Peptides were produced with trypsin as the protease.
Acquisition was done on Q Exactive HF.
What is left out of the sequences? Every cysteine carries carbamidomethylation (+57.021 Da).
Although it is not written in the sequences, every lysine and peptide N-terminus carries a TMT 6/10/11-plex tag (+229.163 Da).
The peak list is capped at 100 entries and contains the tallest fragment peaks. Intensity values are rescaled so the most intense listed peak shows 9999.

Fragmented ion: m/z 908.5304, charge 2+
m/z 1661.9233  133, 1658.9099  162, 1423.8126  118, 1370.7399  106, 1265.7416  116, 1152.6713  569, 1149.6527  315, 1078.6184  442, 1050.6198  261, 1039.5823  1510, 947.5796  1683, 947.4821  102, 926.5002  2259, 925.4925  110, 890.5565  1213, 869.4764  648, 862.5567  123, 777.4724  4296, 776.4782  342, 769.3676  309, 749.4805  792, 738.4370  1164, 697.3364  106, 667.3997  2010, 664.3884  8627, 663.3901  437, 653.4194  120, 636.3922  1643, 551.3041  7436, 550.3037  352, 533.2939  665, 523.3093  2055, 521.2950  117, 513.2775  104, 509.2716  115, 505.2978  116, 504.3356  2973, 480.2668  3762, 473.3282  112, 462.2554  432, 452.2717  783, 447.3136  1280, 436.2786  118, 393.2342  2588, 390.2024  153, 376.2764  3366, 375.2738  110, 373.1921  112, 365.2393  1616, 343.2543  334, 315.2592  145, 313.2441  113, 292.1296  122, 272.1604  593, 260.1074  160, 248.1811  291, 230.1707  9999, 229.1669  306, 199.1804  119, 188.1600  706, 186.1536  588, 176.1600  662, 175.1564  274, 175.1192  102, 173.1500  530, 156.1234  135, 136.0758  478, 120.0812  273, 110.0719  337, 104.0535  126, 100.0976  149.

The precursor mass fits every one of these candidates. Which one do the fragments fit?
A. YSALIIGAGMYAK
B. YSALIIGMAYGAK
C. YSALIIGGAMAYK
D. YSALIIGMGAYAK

Option B: YSALIIGMAYGAK. Match counts for b and y ions: 15 for A, 20 for B, 14 for C and 17 for D.

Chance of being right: 0.99
Fragment annotation: y1 at 376.2764 | y2 at 447.3136 | y3 at 504.3356 | y4 at 667.3997 | y5 at 738.4370 | y6 at 869.4764 | y7 at 926.5002 | y8 at 1039.5823 | y9 at 1152.6713 | y10 at 1265.7416 | y12 at 1423.8126 | b1 at 393.2342 | b2 at 480.2668 | b3 at 551.3041 | b4 at 664.3884 | b5 at 777.4724 | b6 at 890.5565 | b7 at 947.5796 | b8 at 1078.6184 | b9 at 1149.6527 | b2-H2O at 462.2554 | b3-H2O at 533.2939 | a1 at 365.2393 | a2 at 452.2717 | a3 at 523.3093 | a4 at 636.3922 | a5 at 749.4805 | a6 at 862.5567 | a8 at 1050.6198 | internal GMA at 260.1074 | internal SAL at 272.1604 | internal AYG at 292.1296 | internal IGMA at 373.1921 | M immonium at 104.0535 | Y immonium at 136.0758 | whole tag at 230.1707